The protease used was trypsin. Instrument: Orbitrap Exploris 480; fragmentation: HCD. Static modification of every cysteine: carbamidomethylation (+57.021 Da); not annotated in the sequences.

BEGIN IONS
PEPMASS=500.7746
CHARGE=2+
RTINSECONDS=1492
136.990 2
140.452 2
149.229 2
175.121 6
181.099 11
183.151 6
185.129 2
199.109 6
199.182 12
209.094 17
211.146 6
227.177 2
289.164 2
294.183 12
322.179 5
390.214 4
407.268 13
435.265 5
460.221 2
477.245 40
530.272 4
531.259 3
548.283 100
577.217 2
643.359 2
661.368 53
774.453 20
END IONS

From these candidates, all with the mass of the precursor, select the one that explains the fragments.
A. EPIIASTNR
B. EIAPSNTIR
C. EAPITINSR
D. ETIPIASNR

A: EPIIASTNR. How many b and y ions does each candidate match? 7 for A, 1 for B, 1 for C and 2 for D.

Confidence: 99%
Peak annotations:
- 175.12: y1
- 183.15: int(PI-28)
- 185.13: int(IA)
- 199.11: a2
- 199.18: int(II-28)
- 209.09: b2-18
- 211.15: int(PI)
- 227.18: int(II)
- 289.16: y2
- 322.18: b3-18
- 390.21: y3
- 435.27: b4-18
- 460.22: y4-17
- 477.25: y4
- 530.27: y5-18
- 531.26: y5-17
- 548.28: y5
- 643.36: y6-18
- 661.37: y6
- 774.45: y7